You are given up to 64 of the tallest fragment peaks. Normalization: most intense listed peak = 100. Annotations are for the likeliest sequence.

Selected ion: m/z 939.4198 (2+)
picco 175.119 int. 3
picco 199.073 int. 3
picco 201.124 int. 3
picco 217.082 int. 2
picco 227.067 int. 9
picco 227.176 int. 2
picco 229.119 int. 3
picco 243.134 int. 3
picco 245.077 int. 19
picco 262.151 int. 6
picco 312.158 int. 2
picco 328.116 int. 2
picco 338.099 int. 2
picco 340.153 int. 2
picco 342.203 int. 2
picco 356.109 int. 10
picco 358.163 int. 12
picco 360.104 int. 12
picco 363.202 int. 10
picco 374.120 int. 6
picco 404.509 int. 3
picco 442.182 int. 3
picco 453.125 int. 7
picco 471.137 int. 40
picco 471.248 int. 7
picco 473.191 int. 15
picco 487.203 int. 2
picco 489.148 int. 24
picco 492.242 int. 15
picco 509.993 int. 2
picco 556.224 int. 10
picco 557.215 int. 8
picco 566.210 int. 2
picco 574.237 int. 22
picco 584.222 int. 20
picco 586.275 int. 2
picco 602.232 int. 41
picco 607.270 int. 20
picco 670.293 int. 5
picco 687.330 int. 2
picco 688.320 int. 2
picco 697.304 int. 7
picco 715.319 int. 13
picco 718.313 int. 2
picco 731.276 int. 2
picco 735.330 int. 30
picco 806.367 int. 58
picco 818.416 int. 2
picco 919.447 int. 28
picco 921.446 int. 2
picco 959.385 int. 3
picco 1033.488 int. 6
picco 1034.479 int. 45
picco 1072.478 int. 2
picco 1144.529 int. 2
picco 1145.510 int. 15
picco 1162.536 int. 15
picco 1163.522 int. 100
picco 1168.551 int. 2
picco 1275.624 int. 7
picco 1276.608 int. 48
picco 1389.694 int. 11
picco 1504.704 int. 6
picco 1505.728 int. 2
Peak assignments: 175.12 y1, 262.15 y2, 363.20 y3, 492.24 y4, 607.27 y5, 735.33 y6, 806.37 y7, 919.45 y8, 1034.48 y9, 1163.52 y10, 1276.61 y11, 1389.69 y12, 1504.70 y13, 245.08 b2, 374.12 b3, 489.15 b4, 602.23 b5, 715.32 b6, 959.39 b8, 1072.48 b9, 1145.51 y10-H2O, 227.07 b2-H2O, 356.11 b3-H2O, 471.14 b4-H2O, 584.22 b5-H2O, 697.30 b6-H2O, 217.08 a2, 574.24 a5, 201.12 internal DL-CO, 227.18 internal LI, 229.12 internal DL, 243.13 internal IE, 340.15 internal EDL-H2O, 342.20 internal DLI, 358.16 internal EDL, 360.10 internal DED, 471.25 internal EDLI, 473.19 internal DEDL
Proposed peptides:
#1 EDEDLIEN(deam)LAQDETSR	secure
Molecular formula: C75H120N20O36
Precursor mass error: +4.1 ppm
Neutral mass: 1876.825 Da
Order not fixed by the main ion series: E1-D2

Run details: Sample from Homo sapiens. Proteolytic enzyme: trypsin. Which fragmentation method? HCD.